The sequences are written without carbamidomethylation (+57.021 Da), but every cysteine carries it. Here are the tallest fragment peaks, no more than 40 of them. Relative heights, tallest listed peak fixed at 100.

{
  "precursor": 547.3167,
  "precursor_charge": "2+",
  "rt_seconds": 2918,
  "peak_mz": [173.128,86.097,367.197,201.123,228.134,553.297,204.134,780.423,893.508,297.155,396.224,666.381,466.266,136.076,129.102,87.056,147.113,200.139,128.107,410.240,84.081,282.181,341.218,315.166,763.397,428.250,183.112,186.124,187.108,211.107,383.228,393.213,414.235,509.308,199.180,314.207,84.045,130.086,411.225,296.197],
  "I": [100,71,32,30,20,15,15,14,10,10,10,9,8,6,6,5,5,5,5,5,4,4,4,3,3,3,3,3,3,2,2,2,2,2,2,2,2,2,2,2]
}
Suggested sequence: SIINLSVYGK
ID confidence: very strong, 99%
Calculated mass: 1092.6179 Da
Error: +0.9 ppm
Matched intensity: 93%
Backbone bonds with an ion: 8 of 9
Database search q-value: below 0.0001
Neutral mass: 1092.619 Da
Peak labels:
84.081  imm. K-NH3
86.097  imm. L/I
87.056  imm. N
129.102  y1-H2O
130.086  y1-NH3
136.076  imm. Y
147.113  y1
173.128  a2
183.112  b2-H2O
186.124  y2-H2O
187.108  y2-NH3
200.139  internal IN-CO
201.123  b2
204.134  y2
228.134  internal IN
296.197  b3-H2O
297.155  internal NLS-H2O
314.207  b3
315.166  internal NLS
341.218  internal IIN
367.197  y3
410.240  b4-H2O
411.225  b4-NH3
414.235  internal NLSV
428.250  b4
466.266  y4
553.297  y5
666.381  y6
763.397  y7-NH3
780.423  y7
893.508  y8

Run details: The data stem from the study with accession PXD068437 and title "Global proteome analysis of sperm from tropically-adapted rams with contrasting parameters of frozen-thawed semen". The sample analysed here came from Ovis aries. Sample conditions: strain: hair sheep. Proteolysis: trypsin. What were the spectra measured on? Q Exactive Plus.